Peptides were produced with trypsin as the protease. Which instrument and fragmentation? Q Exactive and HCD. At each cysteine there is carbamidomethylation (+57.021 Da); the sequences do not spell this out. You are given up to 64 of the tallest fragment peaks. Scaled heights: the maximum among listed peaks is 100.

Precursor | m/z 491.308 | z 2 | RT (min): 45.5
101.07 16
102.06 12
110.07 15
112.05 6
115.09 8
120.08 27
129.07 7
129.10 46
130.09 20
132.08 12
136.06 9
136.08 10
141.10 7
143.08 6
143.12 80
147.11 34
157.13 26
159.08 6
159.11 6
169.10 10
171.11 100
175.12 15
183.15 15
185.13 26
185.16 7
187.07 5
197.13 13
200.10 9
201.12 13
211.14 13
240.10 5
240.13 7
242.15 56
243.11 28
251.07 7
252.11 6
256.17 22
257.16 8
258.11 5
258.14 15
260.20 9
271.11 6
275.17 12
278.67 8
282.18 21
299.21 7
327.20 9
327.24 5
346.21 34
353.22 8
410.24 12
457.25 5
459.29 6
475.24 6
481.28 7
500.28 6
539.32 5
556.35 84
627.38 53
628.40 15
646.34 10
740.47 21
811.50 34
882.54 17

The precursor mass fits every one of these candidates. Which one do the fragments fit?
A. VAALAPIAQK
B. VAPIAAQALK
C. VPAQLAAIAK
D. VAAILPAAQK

A - VAALAPIAQK. The number of matched b and y ions is 12 for A, 6 for B, 3 for C and 9 for D.

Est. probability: 99%
Fragment matches: 171.11 b2 | 556.35 y5 | 143.12 a2 | 242.15 b3 | 627.38 y6 | 129.10 y1-H2O | 346.21 y3 | 811.50 y8 | 147.11 y1 | 157.13 int(AL-CO) | 185.13 int(AL) | 256.17 int(AAL) | 740.47 y7 | 282.18 int(LAP) | 130.09 y1-NH3 | 882.54 y9 | 101.07 imm Q | 183.15 int(PI-CO) | 258.14 y2-NH3 | 211.14 int(PI) | 410.24 int(PIAQ) | 275.17 y2 | 169.10 int(AP) | 200.10 int(AQ) | 327.20 int(AALA) | 353.22 int(ALAP) | 115.09 int(AA-CO) | 278.67 y5 2+ | 257.16 y2-H2O | 141.10 int(AP-CO) | 143.08 int(AA) | 459.29 y4 | 539.32 y5-NH3